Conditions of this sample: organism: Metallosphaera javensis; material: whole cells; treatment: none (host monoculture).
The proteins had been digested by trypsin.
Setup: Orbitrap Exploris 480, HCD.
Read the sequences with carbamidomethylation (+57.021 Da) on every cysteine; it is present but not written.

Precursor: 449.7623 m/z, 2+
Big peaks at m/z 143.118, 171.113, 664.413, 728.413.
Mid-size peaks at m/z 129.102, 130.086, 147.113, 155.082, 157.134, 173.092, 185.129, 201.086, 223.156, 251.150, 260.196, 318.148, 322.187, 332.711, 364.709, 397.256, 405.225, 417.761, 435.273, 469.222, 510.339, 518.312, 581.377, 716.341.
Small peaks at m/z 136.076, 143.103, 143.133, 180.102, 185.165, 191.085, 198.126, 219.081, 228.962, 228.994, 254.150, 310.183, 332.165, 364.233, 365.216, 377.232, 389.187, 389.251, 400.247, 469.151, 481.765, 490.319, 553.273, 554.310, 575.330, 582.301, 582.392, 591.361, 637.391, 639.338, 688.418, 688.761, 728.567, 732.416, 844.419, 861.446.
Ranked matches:
  GLM[Oxidation]AIHIK (likely, 80%)
  GIM[Oxidation]ALHIK (unlikely, 20%)
Neutral mass: 897.510 Da
Interpreted peaks (best match):
m/z 129.102: y1-H2O
m/z 130.086: y1-NH3
m/z 143.118: a2
m/z 147.113: y1
m/z 157.134: AI-CO internal
m/z 171.113: b2
m/z 185.129: AI internal
m/z 191.085: M[Oxidation]A-CO internal
m/z 219.081: M[Oxidation]A internal
m/z 223.156: IH-CO internal
m/z 251.150: IH internal
m/z 254.150: b3-CH4SO
m/z 260.196: y2
m/z 318.148: b3
m/z 322.187: AIH internal
m/z 332.165: LM[Oxidation]A internal
m/z 332.711: y6-CH4SO 2+
m/z 364.233: IHI internal
m/z 364.709: y6 2+
m/z 389.187: b4
m/z 397.256: y3
m/z 417.761: precursor-CH4SO 2+
m/z 435.273: AIHI internal
m/z 469.222: M[Oxidation]AIH internal
m/z 510.339: y4
m/z 575.330: b6-CH4SO
m/z 581.377: y5
m/z 664.413: y6-CH4SO
m/z 688.418: b7-CH4SO
m/z 728.413: y6